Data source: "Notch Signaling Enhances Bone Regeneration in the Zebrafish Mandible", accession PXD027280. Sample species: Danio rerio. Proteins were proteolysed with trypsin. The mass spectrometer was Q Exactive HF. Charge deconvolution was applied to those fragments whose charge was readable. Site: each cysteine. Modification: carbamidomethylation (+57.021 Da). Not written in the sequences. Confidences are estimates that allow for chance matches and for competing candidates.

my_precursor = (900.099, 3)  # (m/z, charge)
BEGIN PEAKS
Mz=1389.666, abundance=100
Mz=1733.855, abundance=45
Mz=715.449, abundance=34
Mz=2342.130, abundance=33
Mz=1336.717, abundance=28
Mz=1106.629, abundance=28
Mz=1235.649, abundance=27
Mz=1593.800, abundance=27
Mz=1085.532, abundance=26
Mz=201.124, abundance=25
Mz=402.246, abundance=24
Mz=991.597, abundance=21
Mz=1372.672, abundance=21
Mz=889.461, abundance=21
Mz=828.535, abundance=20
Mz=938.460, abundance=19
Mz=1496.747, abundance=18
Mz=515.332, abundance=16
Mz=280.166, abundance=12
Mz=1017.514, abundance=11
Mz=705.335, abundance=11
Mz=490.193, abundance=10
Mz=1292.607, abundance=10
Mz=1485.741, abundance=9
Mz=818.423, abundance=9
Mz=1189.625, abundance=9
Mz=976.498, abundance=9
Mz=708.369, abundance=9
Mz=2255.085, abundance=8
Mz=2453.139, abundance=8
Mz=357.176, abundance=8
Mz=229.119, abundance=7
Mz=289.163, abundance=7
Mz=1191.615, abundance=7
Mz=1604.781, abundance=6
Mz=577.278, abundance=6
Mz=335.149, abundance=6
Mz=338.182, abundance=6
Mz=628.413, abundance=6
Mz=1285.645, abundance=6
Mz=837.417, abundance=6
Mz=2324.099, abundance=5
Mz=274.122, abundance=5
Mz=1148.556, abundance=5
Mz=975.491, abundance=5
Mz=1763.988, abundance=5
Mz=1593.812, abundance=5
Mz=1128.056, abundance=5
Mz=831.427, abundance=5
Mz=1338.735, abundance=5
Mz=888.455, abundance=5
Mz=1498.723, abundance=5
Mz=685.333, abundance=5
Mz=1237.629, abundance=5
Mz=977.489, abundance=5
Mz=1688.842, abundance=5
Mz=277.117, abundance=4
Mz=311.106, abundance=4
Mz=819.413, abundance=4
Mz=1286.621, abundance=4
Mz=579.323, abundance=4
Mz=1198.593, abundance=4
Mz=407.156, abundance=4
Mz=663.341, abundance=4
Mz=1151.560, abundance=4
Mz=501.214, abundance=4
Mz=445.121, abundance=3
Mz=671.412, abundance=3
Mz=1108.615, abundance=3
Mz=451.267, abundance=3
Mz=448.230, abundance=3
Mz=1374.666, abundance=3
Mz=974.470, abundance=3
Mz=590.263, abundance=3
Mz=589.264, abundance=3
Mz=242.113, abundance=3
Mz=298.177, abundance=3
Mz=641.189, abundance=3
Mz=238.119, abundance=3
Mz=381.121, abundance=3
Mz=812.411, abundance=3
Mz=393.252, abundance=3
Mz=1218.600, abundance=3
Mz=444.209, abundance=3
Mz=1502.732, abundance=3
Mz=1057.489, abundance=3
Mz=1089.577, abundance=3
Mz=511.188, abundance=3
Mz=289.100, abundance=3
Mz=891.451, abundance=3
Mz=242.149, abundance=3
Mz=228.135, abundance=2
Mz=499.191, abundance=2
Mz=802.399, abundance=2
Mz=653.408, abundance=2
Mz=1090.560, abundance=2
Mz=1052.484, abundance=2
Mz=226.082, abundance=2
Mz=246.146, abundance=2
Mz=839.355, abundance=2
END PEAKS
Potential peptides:
1. DLQSSEELSSHLSSLFTEEQIYR [confident, 99%]
Calculated mass: 2697.2770 Da
Share of listed intensity explained: 23%
Cleavages seen: 13 of 22
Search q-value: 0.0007
Protein match: Glucose-6-phosphate 1-dehydrogenase (g6pd, A0A8M2B959)
Residues: 195-217
Taxon: Danio rerio
Observed mass: 2697.275 Da
Order not shown by the fragments: D1-L2, S5-H11, S14-L15, Y22-R23
Assigned peaks: 201.124 = a2, 229.119 = b2, 338.182 = y2, 357.176 = b3, 444.209 = b4, 451.267 = y3, 579.323 = y4, 708.369 = y5, 837.417 = y6, 938.460 = y7, 1085.532 = y8, 1128.056 = y19^2, 1285.645 = y10, 1372.672 = y11, 1485.741 = y12, 2255.085 = y19, 2324.099 = y20-H2O, 2342.130 = y20, 2453.139 = y21-NH3